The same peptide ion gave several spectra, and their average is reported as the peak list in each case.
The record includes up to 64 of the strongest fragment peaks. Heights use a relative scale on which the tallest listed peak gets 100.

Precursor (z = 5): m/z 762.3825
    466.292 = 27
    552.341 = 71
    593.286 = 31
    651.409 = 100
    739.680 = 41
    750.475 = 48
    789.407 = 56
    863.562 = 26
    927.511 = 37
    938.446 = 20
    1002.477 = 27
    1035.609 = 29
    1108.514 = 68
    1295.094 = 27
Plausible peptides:
1. GKPVAVVVLDGWGEANPDQYNC[Carbamidomethyl]IHVAQTPVMDSLK (90%)
Chemical formula: C168H263N45O52S2 | Calculated monoisotopic mass: 3806.8760 Da | Intensity explained: 83% | Bond coverage: 10 of 34 | Residues whose order the peaks leave open: G1-V6, D10-G11, W12-N16, P17-D18, Y20-T28, P29-V30, M31-K35
Interpreted peaks: 593.286 (y5); 789.407 (y7); 938.446 (y16^2); 1002.477 (y17^2); 1108.514 (y19^2); 552.341 (b6); 651.409 (b7); 750.475 (b8); 863.562 (b9); 1035.609 (b11); 466.292 (internal PVAVV)

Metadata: The biological material was derived from Zea mays. MS/MS fragmentation: CID.